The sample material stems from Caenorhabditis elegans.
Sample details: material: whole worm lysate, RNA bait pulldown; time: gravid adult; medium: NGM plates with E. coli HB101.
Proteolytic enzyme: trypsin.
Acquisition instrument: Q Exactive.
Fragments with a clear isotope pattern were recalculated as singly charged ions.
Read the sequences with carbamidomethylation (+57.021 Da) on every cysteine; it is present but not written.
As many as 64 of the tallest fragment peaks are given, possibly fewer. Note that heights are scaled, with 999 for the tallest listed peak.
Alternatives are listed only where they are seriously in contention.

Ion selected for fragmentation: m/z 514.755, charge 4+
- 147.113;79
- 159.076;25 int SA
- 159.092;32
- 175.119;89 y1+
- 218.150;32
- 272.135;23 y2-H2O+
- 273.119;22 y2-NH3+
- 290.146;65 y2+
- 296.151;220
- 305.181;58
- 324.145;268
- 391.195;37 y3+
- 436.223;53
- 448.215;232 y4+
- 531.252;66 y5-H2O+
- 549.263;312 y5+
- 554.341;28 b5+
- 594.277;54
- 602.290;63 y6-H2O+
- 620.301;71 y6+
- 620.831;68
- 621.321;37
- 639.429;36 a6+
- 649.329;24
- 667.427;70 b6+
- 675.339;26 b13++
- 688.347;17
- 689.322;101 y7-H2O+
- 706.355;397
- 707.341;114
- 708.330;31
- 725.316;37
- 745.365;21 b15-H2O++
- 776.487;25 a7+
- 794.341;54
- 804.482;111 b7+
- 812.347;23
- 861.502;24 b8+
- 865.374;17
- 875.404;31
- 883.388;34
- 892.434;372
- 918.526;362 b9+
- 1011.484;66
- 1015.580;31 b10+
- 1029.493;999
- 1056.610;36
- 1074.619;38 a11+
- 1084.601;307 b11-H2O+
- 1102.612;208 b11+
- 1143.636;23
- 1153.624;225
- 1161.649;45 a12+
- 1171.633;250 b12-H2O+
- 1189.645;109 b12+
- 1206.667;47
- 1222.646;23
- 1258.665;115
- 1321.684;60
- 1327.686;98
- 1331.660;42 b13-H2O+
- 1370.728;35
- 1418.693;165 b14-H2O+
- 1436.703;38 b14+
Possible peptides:
1. RVLGQLHGGPSSCSATGTN[Deamidated]R	probable
2. RVLGQLHGGPSSCSATGTNR[Deamidated]	outside chance
Modified residues: deamidation on N19 | Formula: C82H138N30O30S | Monoisotopic mass: 2054.9916 Da | Intensity explained: 45% | Cleavages seen: 15 of 19 | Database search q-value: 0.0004 | Protein: Protease 1 (P15636) | Protein positions: 409-428 | Protein's organism: Achromobacter lyticus | Neutral mass: 2054.991 Da